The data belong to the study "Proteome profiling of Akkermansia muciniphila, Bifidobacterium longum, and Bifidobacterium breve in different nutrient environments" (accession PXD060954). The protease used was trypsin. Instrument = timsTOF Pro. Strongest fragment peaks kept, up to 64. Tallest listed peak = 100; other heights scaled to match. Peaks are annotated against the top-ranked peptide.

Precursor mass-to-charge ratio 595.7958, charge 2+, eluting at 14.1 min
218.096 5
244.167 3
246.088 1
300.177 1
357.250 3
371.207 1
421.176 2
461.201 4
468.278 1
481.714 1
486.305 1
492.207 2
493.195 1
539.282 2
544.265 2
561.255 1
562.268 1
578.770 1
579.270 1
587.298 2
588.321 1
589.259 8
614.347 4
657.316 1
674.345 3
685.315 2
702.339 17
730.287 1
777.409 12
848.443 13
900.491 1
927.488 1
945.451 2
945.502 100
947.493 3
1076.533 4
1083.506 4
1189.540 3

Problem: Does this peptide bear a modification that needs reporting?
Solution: No reportable modification.

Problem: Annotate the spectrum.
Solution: 244.17: y2 +PK; 357.25: y3 +L; 614.35: y5 +EQ; 777.41: y6 +Y; 848.44: y7 +A; 945.50: y8 +P; 1076.53: y9 +M; 246.09: b2 +NM; 468.28: y4-17; 927.49: y8-18; 218.10: a2; 461.20: internal-PAYE; 492.21: internal-AYEQ; 589.26: internal-PAYEQ; 702.34: internal-PAYEQL

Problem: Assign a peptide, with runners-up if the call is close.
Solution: NMPAYEQLPK
Confidence: almost certain

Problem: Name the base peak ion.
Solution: Assignment for m/z 945.502: y8, i.e. the last 8 residues (PAYEQLPK), charge 1+.

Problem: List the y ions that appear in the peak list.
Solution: y2, y3, y5, y6, y7, y8 and y9.

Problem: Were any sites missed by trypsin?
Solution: No missed sites.

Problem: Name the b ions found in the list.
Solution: b2.